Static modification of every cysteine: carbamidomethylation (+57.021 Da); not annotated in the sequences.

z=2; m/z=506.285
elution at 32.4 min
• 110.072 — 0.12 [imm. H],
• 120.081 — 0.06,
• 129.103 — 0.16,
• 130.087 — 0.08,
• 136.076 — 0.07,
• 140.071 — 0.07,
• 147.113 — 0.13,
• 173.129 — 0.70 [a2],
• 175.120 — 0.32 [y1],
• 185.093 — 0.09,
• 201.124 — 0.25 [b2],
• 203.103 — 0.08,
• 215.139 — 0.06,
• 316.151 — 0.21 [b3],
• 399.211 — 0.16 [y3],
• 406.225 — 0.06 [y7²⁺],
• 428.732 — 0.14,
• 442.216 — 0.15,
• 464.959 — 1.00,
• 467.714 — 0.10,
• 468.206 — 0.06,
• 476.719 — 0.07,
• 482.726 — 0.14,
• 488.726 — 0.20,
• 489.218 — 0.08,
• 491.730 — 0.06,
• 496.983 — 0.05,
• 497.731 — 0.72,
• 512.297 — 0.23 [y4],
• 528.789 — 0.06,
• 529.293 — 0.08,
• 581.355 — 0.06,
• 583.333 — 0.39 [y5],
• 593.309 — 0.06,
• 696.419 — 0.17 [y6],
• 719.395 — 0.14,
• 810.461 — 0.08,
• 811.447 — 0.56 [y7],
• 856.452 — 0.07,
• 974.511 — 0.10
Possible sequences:
- SIN(+0.98)LALSHR (confidence 0.99)
Formula: C43H74N14O14; Bond coverage: 6 of 8; Protein match: Kynurenine 3-monooxygenase (KMO, O15229); Protein positions: 53-61; Organism: Homo sapiens

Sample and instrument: The sample analysed here came from Homo sapiens. Digest: trypsin. Fragmentation: HCD.